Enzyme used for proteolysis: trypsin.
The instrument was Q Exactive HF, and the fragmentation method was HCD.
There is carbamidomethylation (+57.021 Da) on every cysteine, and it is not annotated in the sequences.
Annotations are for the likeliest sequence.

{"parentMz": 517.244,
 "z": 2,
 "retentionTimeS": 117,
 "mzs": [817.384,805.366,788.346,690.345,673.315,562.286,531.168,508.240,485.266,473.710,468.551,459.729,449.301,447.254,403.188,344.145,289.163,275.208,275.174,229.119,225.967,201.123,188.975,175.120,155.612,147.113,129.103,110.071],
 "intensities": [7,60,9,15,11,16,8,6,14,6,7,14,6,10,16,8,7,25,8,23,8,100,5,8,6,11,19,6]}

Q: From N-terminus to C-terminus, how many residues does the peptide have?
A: A total of 9 residues.

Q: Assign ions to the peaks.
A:
mz,ion
129.103,y1-H2O
147.113,y1
201.123,a2
229.119,b2
275.208,y2
344.145,b3
403.188,y7++
447.254,y4
459.729,y8++
508.240,precursor-H2O++
562.286,y5
673.315,y6-NH3
690.345,y6
788.346,y7-NH3
805.366,y7

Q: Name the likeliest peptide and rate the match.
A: DLDQDGDKK
Confidence: 0.99

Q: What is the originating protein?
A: 45 kDa calcium-binding protein (sdf4, A0A2U9C252), residues 239 to 247; the same sequence is also encoded elsewhere (other genes: 1).

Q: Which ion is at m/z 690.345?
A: mz=690.345; ion=y6; description=the last 6 residues (QDGDKK), charge 1+

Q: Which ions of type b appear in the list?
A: b2 and b3.

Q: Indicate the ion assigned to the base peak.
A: The ion at m/z 201.123 is a2, corresponding to the first 2 residues (DL), charge 1+, minus CO.